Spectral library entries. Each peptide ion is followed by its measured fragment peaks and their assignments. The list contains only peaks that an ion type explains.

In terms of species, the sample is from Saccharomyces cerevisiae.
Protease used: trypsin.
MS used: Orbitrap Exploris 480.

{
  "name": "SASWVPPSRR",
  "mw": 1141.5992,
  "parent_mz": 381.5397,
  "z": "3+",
  "peak_list": [[112.088, 33, "Imm-R-NH3"], [131.081, 897, "a2"], [159.077, 335, "b2"], [159.092, 122, "Imm-W"], [169.134, 36, "internal VP-CO"], [175.119, 189, "y1"], [197.128, 31, "internal VP"], [246.124, 205, "internal SW-CO"], [258.159, 186, "y4++"], [274.119, 466, "internal SW"], [297.677, 47, "y5-H2O++"], [298.169, 123, "y5-NH3++"], [306.682, 999, "y5++"], [356.217, 373, "y6++"], [438.245, 106, "internal PPSR"], [440.746, 22, "y7-NH3++"], [449.259, 100, "y7++"], [483.769, 24, "y8-H2O++"], [492.771, 528, "y8++"], [498.275, 82, "y4-NH3"], [515.305, 176, "y4"], [528.289, 52, "y9++"], [594.346, 54, "y5-H2O"], [595.332, 179, "y5-NH3"], [612.357, 451, "y5"], [694.395, 40, "y6-NH3"], [711.424, 45, "y6"]]
}
Confidence: confident